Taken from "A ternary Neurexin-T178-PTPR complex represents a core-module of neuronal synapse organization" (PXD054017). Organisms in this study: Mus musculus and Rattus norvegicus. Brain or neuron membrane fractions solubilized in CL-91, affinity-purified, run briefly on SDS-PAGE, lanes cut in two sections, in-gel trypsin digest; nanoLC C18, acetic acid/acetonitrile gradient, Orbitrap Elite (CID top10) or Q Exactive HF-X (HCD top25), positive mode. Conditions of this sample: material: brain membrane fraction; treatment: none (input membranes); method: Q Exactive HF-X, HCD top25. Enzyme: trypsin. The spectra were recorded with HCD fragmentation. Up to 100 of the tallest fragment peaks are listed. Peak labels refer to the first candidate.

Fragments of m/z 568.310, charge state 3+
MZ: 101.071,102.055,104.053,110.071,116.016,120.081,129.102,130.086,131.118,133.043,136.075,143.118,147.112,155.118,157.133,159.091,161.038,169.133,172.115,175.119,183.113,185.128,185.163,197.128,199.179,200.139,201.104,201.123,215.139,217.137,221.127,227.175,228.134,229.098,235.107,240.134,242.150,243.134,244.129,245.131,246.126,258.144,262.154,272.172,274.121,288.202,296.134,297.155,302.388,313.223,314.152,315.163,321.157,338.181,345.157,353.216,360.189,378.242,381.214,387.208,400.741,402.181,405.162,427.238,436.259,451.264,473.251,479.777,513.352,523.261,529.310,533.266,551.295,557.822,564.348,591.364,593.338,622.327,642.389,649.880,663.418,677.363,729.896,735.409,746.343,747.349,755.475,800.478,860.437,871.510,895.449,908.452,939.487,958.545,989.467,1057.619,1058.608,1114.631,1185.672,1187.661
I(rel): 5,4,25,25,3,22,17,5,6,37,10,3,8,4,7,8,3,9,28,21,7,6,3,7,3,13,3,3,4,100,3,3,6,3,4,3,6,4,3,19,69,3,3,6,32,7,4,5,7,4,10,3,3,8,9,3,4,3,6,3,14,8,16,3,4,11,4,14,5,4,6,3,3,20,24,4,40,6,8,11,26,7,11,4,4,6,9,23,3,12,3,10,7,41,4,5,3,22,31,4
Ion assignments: 104.053 is immonium M | 110.071 is immonium H | 133.043 is immonium C(cam) | 136.075 is immonium Y | 157.133 is int IA-CO | 175.119 is y1 | 185.128 is int IA | 199.179 is int II-CO | 217.137 is a2 | 227.175 is int II | 228.134 is int AGV | 240.134 is int VSA-H2O | 242.150 is int IAG | 244.129 is int GVS | 245.131 is b2 | 246.126 is int LC[Carbamidomethyl]-CO | 258.144 is int VSA | 274.121 is int LC[Carbamidomethyl] | 296.134 is int SAH | 315.163 is int AGVS | 321.157 is y2-NH3 | 338.181 is y2 | 345.157 is int C[Carbamidomethyl]IA | 387.208 is int LC[Carbamidomethyl]I | 400.741 is y6²⁺ | 402.181 is int C[Carbamidomethyl]IAG | 405.162 is b3 | 436.259 is y7²⁺ | 451.264 is y3 | 479.777 is y8²⁺ | 529.310 is y9²⁺ | 557.822 is y10²⁺ | 564.348 is y4 | 593.338 is y11²⁺ | 649.880 is y12²⁺ | 663.418 is y5 | 729.896 is y13²⁺ | 800.478 is y6 | 871.510 is y7 | 958.545 is y8 | 1057.619 is y9 | 1058.608 is y9 isotope | 1114.631 is y10 | 1185.672 is y11
Match: MLC[Carbamidomethyl]IAGVSAHVIIYR [99%]
Elemental formula: C76H127N21O19S2
Calculated monoisotopic mass: 1701.9059 Da
Matched intensity: 69%
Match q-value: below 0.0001
Precursor neutral mass: 1701.908 Da
Residues the ladder does not order: M1-L2